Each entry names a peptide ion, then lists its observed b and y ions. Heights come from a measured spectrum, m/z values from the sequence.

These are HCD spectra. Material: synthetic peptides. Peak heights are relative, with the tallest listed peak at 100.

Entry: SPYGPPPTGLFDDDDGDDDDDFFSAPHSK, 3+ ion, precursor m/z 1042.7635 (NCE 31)
{1667.646, 2} (y15+)
{1574.665, 7} (b15+)
{1459.638, 17} (b14+)
{1390.068, 6} (y26++)
{1380.570, 3} (y12+)
{1344.611, 6} (b13+)
{1313.030, 23} (y24++)
{1265.543, 7} (y11+)
{1229.584, 100} (b12+)
{1150.516, 9} (y10+)
{1114.557, 17} (b11+)
{1035.489, 19} (y9+)
{967.488, 21} (b10+)
{949.353, 11} (y17++)
{920.462, 30} (y8+)
{854.404, 37} (b9+)
{834.326, 10} (y15++)
{797.383, 18} (b8+)
{776.813, 17} (y14++)
{773.394, 24} (y7+)
{696.335, 19} (b7+)
{690.789, 1} (y12++)
{626.326, 32} (y6+)
{599.282, 4} (b6+)
{539.294, 21} (y5+)
{502.230, 46} (b5+)
{468.257, 81} (y4+)
{460.735, 3} (y8++)
{405.177, 30} (b4+)
{371.204, 7} (y3+)
{348.155, 21} (b3+)
{270.150, 4} (y5++)
{234.145, 6} (y2+)
{147.113, 42} (y1+)

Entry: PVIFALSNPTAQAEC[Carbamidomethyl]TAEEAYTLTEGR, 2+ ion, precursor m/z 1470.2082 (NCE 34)
{1828.802, 22} (y16+)
{1700.743, 28} (y15+)
{1629.706, 19} (y14+)
{1500.663, 35} (y13+)
{1340.633, 18} (y12+)
{1168.548, 23} (y10+)
{910.463, 50} (y8+)
{728.434, 19} (b7+)
{676.362, 35} (y6+)
{641.402, 26} (b6+)
{575.315, 23} (y5+)
{528.318, 85} (b5+)
{462.231, 40} (y4+)
{457.281, 34} (b4+)
{310.213, 76} (b3+)
{232.140, 27} (y2+)
{197.128, 100} (b2+)

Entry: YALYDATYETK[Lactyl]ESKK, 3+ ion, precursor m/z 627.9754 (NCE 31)
{1534.727, 5} (y12+)
{1371.664, 21} (y11+)
{1256.637, 15} (y10+)
{1185.600, 20} (y9+)
{1090.473, 2} (b9+)
{1084.552, 39} (y8+)
{921.489, 44} (y7+)
{859.928, 7} (y14++)
{824.409, 26} (y13++)
{798.367, 1} (b7+)
{792.446, 23} (y6+)
{767.867, 40} (y12++)
{697.319, 1} (b6+)
{691.398, 11} (y5+)
{686.336, 26} (y11++)
{628.822, 62} (y10++)
{626.282, 3} (b5+)
{593.304, 12} (y9++)
{542.780, 10} (y8++)
{511.255, 1} (b4+)
{491.282, 9} (y4+)
{461.248, 2} (y7++)
{396.727, 2} (y6++)
{362.240, 11} (y3+)
{348.192, 19} (b3+)
{346.203, 1} (y5++)
{275.208, 2} (y2+)
{235.108, 100} (b2+)
{147.113, 19} (y1+)

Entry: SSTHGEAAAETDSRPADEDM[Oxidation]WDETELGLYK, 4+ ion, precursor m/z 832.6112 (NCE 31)
{1644.710, 6} (y13+)
{1515.667, 3} (y12+)
{1258.542, 14} (y21++)
{1253.605, 22} (y10+)
{1252.991, 6} (b23++)
{1188.469, 22} (b22++)
{1157.471, 17} (b12+)
{1143.497, 3} (y19++)
{1130.956, 23} (b21++)
{1067.526, 69} (y9+)
{1042.468, 1} (y17++)
{1042.444, 1} (b11+)
{1037.916, 100} (b20++)
{964.417, 67} (y16++)
{964.399, 67} (b19++)
{952.499, 41} (y8+)
{941.396, 14} (b10+)
{906.885, 23} (b18++)
{880.372, 3} (y14++)
{842.364, 22} (b17++)
{839.364, 10} (y21+++)
{823.456, 61} (y7+)
{812.353, 50} (b9+)
{796.350, 5} (y20+++)
{784.850, 35} (b16++)
{758.337, 2} (y12++)
{741.316, 47} (b8+)
{722.408, 41} (y6+)
{700.805, 50} (b14++)
{695.314, 4} (y17+++)
{692.280, 4} (b20+++)
{670.279, 23} (b7+)
{627.306, 16} (y10++)
{599.242, 11} (b6+)
{593.366, 46} (y5+)
{579.239, 1} (b12++)
{534.266, 2} (y9++)
{521.725, 3} (b11++)
{480.282, 41} (y4+)
{471.202, 7} (b10++)
{470.199, 8} (b5+)
{423.260, 25} (y3+)
{413.178, 22} (b4+)
{412.232, 10} (y7++)
{310.176, 74} (y2+)
{297.186, 1} (y5++)
{175.071, 2} (b2+)
{147.113, 41} (y1+)

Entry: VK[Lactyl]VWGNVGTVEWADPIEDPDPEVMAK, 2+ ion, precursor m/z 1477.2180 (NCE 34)
{1526.704, 4} (y14+)
{1455.667, 9} (y13+)
{1340.640, 35} (y12+)
{1130.503, 7} (y10+)
{1001.461, 16} (y9+)
{886.434, 77} (y8+)
{855.472, 13} (b7+)
{756.404, 11} (b6+)
{674.354, 100} (y6+)
{642.361, 8} (b5+)
{585.340, 9} (b4+)
{448.259, 15} (y4+)
{399.260, 35} (b3+)
{349.190, 15} (y3+)
{300.192, 59} (b2+)
{218.150, 6} (y2+)
{147.113, 6} (y1+)

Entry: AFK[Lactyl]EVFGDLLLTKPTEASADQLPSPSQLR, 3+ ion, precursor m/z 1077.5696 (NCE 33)
{1824.945, 5} (y17+)
{1696.850, 32} (y16+)
{1506.798, 11} (y27++)
{1406.757, 9} (b12+)
{1406.740, 9} (y26++)
{1369.707, 10} (y13+)
{1292.684, 13} (y24++)
{1219.150, 5} (y23++)
{1211.638, 7} (y11+)
{1140.601, 8} (y10+)
{1079.541, 4} (b9+)
{1025.574, 16} (y9+)
{963.500, 4} (y18++)
{897.515, 11} (y8+)
{784.431, 100} (y7+)
{647.340, 10} (b5+)
{600.346, 11} (y5+)
{548.271, 17} (b4+)
{419.229, 31} (b3+)
{288.203, 4} (y2+)
{219.113, 5} (b2+)
{175.119, 23} (y1+)

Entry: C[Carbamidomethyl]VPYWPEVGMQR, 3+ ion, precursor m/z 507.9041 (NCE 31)
{1002.483, 7} (y8+)
{932.397, 4} (b7+)
{816.403, 66} (y7+)
{803.354, 1} (b6+)
{719.350, 28} (y6+)
{590.308, 81} (y5+)
{520.222, 20} (b4+)
{491.239, 81} (y4+)
{434.218, 17} (y3+)
{408.705, 33} (y7++)
{357.159, 19} (b3+)
{303.178, 4} (y2+)
{295.658, 2} (y5++)
{260.106, 28} (b2+)
{175.119, 100} (y1+)

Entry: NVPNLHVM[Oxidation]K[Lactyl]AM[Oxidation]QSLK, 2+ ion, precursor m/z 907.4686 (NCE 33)
{1276.639, 41} (y10+)
{1192.614, 19} (b10+)
{1139.580, 33} (y9+)
{1121.577, 11} (b9+)
{1040.511, 38} (y8+)
{893.476, 32} (y7+)
{800.913, 29} (y13++)
{774.426, 36} (b7+)
{752.387, 14} (y12++)
{695.365, 15} (y11++)
{693.360, 48} (y6+)
{675.357, 61} (b6+)
{638.823, 18} (y10++)
{622.323, 40} (y5+)
{538.298, 32} (b5+)
{475.287, 30} (y4+)
{425.214, 8} (b4+)
{347.229, 100} (y3+)
{311.171, 29} (b3+)
{260.197, 52} (y2+)
{214.119, 95} (b2+)
{147.113, 76} (y1+)

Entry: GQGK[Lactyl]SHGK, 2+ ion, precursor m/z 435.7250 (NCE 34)
{628.341, 4} (y5+)
{428.225, 7} (y4+)
{362.672, 1} (b7++)
{343.185, 2} (y6++)
{341.193, 3} (y3+)
{204.134, 7} (y2+)
{186.087, 17} (b2+)
{147.113, 100} (y1+)

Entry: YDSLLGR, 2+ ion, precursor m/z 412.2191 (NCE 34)
{458.309, 71} (y4+)
{345.224, 63} (y3+)
{279.098, 80} (b2+)
{232.140, 67} (y2+)
{175.119, 100} (y1+)

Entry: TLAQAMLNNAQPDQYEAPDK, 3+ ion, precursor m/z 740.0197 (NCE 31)
{1261.570, 3} (y11+)
{1156.578, 2} (b11+)
{1062.474, 100} (y9+)
{1028.519, 11} (b10+)
{965.421, 1} (y8+)
{957.482, 9} (b9+)
{850.394, 7} (y7+)
{843.439, 7} (b8+)
{729.396, 5} (b7+)
{722.336, 13} (y6+)
{616.312, 14} (b6+)
{559.272, 4} (y5+)
{531.741, 17} (y9++)
{485.272, 26} (b5+)
{430.230, 35} (y4+)
{414.235, 13} (b4+)
{359.193, 26} (y3+)
{286.176, 12} (b3+)
{262.140, 14} (y2+)
{215.139, 53} (b2+)
{180.100, 1} (y3++)
{147.113, 60} (y1+)

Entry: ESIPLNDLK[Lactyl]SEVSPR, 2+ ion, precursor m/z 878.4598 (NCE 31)
{1426.754, 60} (y12+)
{1329.701, 23} (y11+)
{1216.617, 58} (y10+)
{1169.605, 9} (b10+)
{1102.574, 19} (y9+)
{1082.573, 27} (b9+)
{987.547, 35} (y8+)
{882.457, 10} (b8+)
{874.463, 38} (y7+)
{770.422, 30} (y13++)
{713.880, 92} (y12++)
{699.362, 6} (b12++)
{674.347, 42} (y6+)
{665.354, 13} (y11++)
{587.315, 24} (y5+)
{585.306, 15} (b10++)
{458.272, 31} (y4+)
{427.219, 6} (b4+)
{359.204, 51} (y3+)
{330.166, 25} (b3+)
{272.172, 75} (y2+)
{217.082, 57} (b2+)
{175.119, 100} (y1+)